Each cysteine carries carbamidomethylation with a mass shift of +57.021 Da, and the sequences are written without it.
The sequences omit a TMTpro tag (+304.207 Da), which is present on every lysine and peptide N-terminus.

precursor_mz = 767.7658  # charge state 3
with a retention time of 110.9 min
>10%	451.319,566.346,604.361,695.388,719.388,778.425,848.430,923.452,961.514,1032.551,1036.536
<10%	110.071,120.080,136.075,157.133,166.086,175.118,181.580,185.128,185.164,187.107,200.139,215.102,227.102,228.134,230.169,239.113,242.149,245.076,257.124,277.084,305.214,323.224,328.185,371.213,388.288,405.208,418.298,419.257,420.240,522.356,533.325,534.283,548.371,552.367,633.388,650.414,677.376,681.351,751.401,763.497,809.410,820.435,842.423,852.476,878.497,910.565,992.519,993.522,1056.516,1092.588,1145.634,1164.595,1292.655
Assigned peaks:
120.080,immonium F
305.214,tag ion
419.257,b1
451.319,y1
522.356,y2
534.283,b2
650.414,y3
681.351,b3
763.497,y4
809.410,b4
910.565,y5
923.452,b5
1036.536,b6
1164.595,b7
1292.655,b8
Sequence: NDFQNLQQVFLQAK
Probability correct: 99%
Next best: none found
Modifications: only the fixed ones; Chemical formula: C92[13C]14H167N23[15N]4O29; Calculated monoisotopic mass: 2300.2774 Da; Precursor mass error: -0.8 ppm; Order taken from the database: none
Apparently also in the isolation window: DLADELALVDVM(ox)EDK, 3+, precursor 767.41. Ions: b2 533.325, y2 566.346, b3 604.361, y3 695.388, b4 719.388, y4 842.423, b5 848.430, b6 961.514, b7 1032.551, y6 1056.516, b8 1145.634

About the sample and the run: In terms of species, the sample is from Mus musculus. Sample conditions: material: chondrocytes; extract: total protein (unenriched); fraction: 02. Peptides were generated by digestion with trypsin. Instrument = Orbitrap Fusion Lumos.